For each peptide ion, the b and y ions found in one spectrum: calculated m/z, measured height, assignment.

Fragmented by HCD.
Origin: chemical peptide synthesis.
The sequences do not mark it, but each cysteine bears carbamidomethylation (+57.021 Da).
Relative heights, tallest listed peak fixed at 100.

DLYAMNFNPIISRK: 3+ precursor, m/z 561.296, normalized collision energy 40
1219.662:4 y10, 1088.621:15 y9, 974.578:16 y8
827.510:31 y7, 713.467:100 y6, 645.853:1 y11++
616.414:11 y5, 610.334:2 y10++, 544.814:4 y9++
503.330:32 y4, 487.793:2 y8++, 463.219:4 b4
414.259:2 y7++, 392.182:9 b3, 390.246:18 y3
357.237:12 y6++, 303.214:4 y2, 229.118:31 b2
147.113:12 y1

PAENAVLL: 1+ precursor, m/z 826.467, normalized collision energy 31
695.372:16 b7, 582.288:58 b6, 483.220:100 b5
412.183:36 b4, 298.140:45 b3, 169.097:16 b2

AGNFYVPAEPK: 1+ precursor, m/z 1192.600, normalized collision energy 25
950.498:1 y8, 949.441:16 b9, 820.399:2 b8
803.430:3 y7, 749.362:1 b7, 652.309:16 b6
640.366:10 y6, 553.241:8 b5, 541.298:100 y5
390.177:3 b4, 373.208:1 y3, 244.166:8 y2

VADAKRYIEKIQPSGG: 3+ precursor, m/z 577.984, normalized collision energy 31
816.939:83 y15++, 815.426:9 y8, 800.446:9 b14++
781.420:100 y14++, 756.930:6 b13++, 723.907:31 y13++
708.404:43 b12++, 688.388:9 y12++, 686.383:9 y7
644.375:9 b11++, 624.341:6 y11++, 587.833:6 b10++
485.272:6 b5, 459.264:3 b8++, 445.204:6 y5
408.217:3 y8++, 317.146:66 y4, 286.140:11 b3
220.093:9 y3, 171.113:31 b2, 133.061:9 y2

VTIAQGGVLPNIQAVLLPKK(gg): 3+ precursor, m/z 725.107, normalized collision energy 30
1447.900:2 y12, 1334.815:13 y11, 1163.678:5 b12
1123.720:3 y9, 1050.594:12 b11, 1010.636:14 y8
936.551:2 b10, 930.557:4 y17++, 895.038:3 y16++
882.577:34 y7, 839.499:21 b9, 831.009:4 y15++
811.540:26 y6, 802.498:1 y14++, 726.414:16 b8
724.453:10 y12++, 712.472:39 y5, 667.911:21 y11++
627.346:4 b7, 599.388:33 y4, 570.325:2 b6
513.303:7 b5, 505.821:2 y8++, 486.303:100 y3
389.251:6 y2, 385.245:9 b4, 314.207:4 b3
261.156:10 y1, 201.123:10 b2

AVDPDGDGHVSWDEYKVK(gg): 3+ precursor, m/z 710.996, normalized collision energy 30
1461.712:2 y11, 1404.691:1 y10, 1267.632:9 y9
1168.563:27 y8, 1081.531:12 y7, 980.937:45 y16++
923.424:100 y15++, 895.452:17 y6, 874.897:24 y14++
817.384:24 y13++, 788.873:4 y12++, 780.425:12 y5
731.360:8 y11++, 702.849:4 y10++, 651.382:15 y4
488.319:14 y3, 360.224:29 y2, 286.140:29 b3
261.156:28 y1, 171.113:47 b2

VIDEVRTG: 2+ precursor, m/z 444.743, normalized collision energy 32
789.410:20 y7, 676.326:100 y6, 561.299:19 y5
432.257:22 y4, 333.188:3 y3, 328.187:2 b3
213.160:6 b2

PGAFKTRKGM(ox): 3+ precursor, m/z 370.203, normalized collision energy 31
883.482:4 y7, 736.413:17 y6, 608.318:32 y5
507.271:16 y4, 506.274:100 y9++, 477.763:16 y8++
472.277:4 b9++, 443.767:4 b8++, 442.245:33 y7++
373.187:3 b4, 368.710:16 y6++, 351.170:3 y3
304.663:1 y5++, 226.119:13 b3, 223.075:4 y2
166.053:13 y1, 155.081:16 b2

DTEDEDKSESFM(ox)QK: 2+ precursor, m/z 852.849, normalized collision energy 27
1558.585:7 b13, 1488.616:5 y12, 1430.526:14 b12
1359.573:14 y11, 1283.491:12 b11, 1244.546:15 y10
1136.423:10 b10, 1115.504:31 y9, 1049.391:24 b9
1000.477:37 y8, 920.348:14 b8, 872.382:78 y7
833.316:10 b7, 795.335:100 y13++, 785.350:22 y6
779.796:2 b13++, 744.812:42 y12++, 715.767:5 b12++
705.221:27 b6, 680.290:53 y11++, 656.307:42 y5
622.777:25 y10++, 590.194:20 b5, 569.275:17 y4
558.255:8 y9++, 500.742:5 y8++, 461.151:27 b4
422.207:25 y3, 346.124:14 b3, 275.171:27 y2
217.082:25 b2, 147.113:20 y1

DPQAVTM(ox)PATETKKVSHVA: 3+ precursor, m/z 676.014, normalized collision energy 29
1267.700:24 y12, 1099.611:11 y10, 998.563:8 y9
907.477:26 y17++, 869.520:11 y8, 843.448:76 y16++
807.930:76 y15++, 768.473:5 y7, 758.395:100 y14++
707.872:24 y13++, 640.378:5 y6, 634.354:97 y12++
612.299:8 b6, 585.828:5 y11++, 550.309:5 y10++
512.283:5 y5, 511.251:32 b5, 435.264:5 y8++
412.183:82 b4, 341.146:50 b3, 326.182:8 y3
213.087:34 b2, 189.123:11 y2

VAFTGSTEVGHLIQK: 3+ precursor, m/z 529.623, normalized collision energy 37
1269.680:10 y12, 1168.632:26 y11, 1111.611:10 y10
1024.579:17 y9, 923.531:36 y8, 794.488:58 y7
695.420:76 y6, 638.398:18 y5, 635.344:16 y12++
584.820:17 y11++, 556.309:10 y10++, 501.340:22 y4
388.255:24 y3, 348.214:9 y6++, 275.171:24 y2
171.113:100 b2, 147.113:54 y1

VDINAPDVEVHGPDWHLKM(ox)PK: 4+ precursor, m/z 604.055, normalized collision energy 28
1043.512:10 y18++, 986.491:10 y17++, 950.972:49 y16++
902.446:13 y15++, 844.932:10 y14++, 795.398:14 y13++
756.369:7 b20+++, 733.705:4 y19+++, 730.877:3 y12++
696.011:11 y18+++, 681.343:18 y11++, 672.333:2 b13++
657.996:34 y17+++, 634.317:100 y16+++, 632.380:7 y5
612.813:11 y10++, 601.966:2 y15+++, 584.303:3 y9++
563.624:2 y14+++, 519.296:3 y4, 513.267:9 b5
478.263:18 y7++, 442.230:4 b4, 328.187:9 b3
244.166:11 y2, 215.103:28 b2, 147.113:14 y1